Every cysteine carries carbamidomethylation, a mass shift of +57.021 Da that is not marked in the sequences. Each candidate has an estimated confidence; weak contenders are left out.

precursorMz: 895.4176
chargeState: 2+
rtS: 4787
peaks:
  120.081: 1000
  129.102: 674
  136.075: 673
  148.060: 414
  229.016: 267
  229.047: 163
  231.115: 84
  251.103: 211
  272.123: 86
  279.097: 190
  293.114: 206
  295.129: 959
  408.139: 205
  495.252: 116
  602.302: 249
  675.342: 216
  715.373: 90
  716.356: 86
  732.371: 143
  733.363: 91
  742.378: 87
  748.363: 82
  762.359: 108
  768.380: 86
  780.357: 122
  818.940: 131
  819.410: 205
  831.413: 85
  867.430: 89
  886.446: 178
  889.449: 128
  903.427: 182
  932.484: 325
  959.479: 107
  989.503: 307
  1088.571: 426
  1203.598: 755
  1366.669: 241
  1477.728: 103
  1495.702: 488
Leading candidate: KATGGPYGSLGVDYEFE
Conf.: 0.99
Elemental formula: C81H116N18O28; Calculated mass: 1788.8206 Da; Matched intensity: 72%; Bonds covered: 10 of 16; From protein: Heat shock 70 kDa protein 12A (HSPA12A, O43301); Protein's organism: Homo sapiens; Measured neutral mass: 1788.821 Da
Ion assignments:
120.081  imm(F)
136.075  imm(Y)
148.060  y1
251.103  int(DY-CO)
272.123  int(GVD)
279.097  int(DY)
293.114  int(YE)
295.129  y2
408.139  int(DYE)
495.252  b11²⁺
602.302  b13²⁺
675.342  b7
732.371  b8
748.363  b15²⁺
819.410  b9
932.484  b10
989.503  b11
1088.571  b12
1203.598  b13
1366.669  b14
1495.702  b15

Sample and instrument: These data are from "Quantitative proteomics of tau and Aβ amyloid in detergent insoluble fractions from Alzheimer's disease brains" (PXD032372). Biological source: Homo sapiens. The sample: material: frontal cortex; clinical group: Alzheimer's disease. The protein sample was treated with Lys-N for digestion. The fragmentation method was HCD, and the measurements were made on Orbitrap Eclipse.